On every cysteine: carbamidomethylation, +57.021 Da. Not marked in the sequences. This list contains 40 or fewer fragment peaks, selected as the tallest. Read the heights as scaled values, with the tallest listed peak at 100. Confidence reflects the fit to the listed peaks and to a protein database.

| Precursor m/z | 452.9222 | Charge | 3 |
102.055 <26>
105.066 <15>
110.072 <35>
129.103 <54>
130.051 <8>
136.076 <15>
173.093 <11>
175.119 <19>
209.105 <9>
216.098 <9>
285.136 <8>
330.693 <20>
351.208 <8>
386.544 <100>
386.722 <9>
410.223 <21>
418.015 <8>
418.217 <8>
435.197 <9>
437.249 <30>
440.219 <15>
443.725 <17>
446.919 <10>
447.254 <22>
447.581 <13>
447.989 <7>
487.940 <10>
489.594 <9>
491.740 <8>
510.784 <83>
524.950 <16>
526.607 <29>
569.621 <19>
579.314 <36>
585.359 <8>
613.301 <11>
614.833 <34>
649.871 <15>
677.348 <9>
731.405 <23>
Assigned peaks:
175.119: y1
351.208: y6(2+)
386.722: y7(2+)
437.249: y8(2+)
510.784: y9(2+)
579.314: y10(2+)
386.544: y10(3+)
614.833: y11(2+)
410.223: y11(3+)
446.919: prec-H2O(3+)
110.072: immonium H
Call: KAHFTAPSSVRR (secure, 99%)
Modifications: none | Theoretical neutral mass: 1355.7422 Da | Bonds covered: 7 of 11 | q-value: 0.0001 | Neutral mass: 1355.745 Da | Residues whose order the peaks leave open: P7-R11

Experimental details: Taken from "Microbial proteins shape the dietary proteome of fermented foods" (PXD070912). Recorded for this sample: material: tempeh; extract: SDS lysate, S-Trap tryptic peptides. Enzyme used for proteolysis: trypsin. The fragmentation method was HCD, and the measurements were made on Orbitrap Exploris 480.